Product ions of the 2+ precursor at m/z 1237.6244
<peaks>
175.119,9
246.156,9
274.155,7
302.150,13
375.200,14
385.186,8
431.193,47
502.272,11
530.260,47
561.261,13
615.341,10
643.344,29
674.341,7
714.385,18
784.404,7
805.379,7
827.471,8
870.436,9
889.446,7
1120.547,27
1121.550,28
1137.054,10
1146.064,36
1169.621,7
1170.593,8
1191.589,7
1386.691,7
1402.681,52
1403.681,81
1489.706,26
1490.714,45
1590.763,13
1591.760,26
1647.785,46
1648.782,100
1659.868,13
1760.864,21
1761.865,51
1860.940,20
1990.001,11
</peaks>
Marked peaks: y1 at 175.119, y2 at 246.156, int PGF at 302.150, y3 at 375.200, int PGFE at 431.193, int PGFEV at 530.260, y5 at 561.261, int PGFEVI at 643.344, y6 at 674.341, b7 at 714.385, y7 at 805.379, b8 at 827.471, y10 at 1120.547, y10 isotope at 1121.550, y22-NH3^2 at 1137.054, b12 at 1169.621, y11 at 1191.589, y13 at 1402.681, y13 isotope at 1403.681, y14 at 1489.706, y14 isotope at 1490.714, y15 at 1590.763, y16 at 1647.785, y17 at 1760.864
Best candidate: LAPGFEVIGTSPNAPFAMIADEAR (very high, 99%)
Elemental formula: C111H172N28O34S
Explained intensity: 64%
Backbone bonds with an ion: 14 of 23
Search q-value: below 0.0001
Source protein: GMP synthase [glutamine-hydrolyzing] (guaA, A1B8B9)
Residues: 145-168
Species: Paracoccus denitrificans

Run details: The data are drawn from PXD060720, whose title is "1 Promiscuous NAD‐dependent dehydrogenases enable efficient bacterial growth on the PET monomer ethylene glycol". The sample comes from Paracoccus denitrificans SD1. Recorded for this sample: material: cells. enzyme=trypsin. Instrument: Orbitrap Exploris 480; fragmentation: HCD.